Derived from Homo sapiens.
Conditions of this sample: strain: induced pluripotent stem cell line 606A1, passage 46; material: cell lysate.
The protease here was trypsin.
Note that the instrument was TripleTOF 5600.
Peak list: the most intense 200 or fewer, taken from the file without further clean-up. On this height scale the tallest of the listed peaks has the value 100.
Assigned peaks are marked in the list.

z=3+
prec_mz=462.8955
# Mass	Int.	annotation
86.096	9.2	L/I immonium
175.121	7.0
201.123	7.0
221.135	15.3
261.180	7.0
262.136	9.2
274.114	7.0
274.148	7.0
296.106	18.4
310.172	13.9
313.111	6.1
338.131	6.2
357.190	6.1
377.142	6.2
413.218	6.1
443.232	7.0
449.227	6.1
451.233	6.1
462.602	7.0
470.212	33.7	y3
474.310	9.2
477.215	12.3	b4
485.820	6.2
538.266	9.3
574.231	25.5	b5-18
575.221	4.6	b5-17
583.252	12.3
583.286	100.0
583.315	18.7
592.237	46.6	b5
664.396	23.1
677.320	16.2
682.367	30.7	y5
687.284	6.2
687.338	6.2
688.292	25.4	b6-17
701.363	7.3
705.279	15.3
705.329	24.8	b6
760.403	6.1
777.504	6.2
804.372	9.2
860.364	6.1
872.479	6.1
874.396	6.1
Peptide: SQNFDLVIC[Carbamidomethyl]YK
Match probability: 98%
Lower-ranked matches: none found
PTMs: carbamidomethylation on C9
Calculated monoisotopic mass: 1385.6649 Da
Error: -0.2 ppm
Bond coverage: 4 of 10
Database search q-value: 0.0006
Protein: DNA mismatch repair protein Msh6 (MSH6, P52701)
Position in protein: 418-428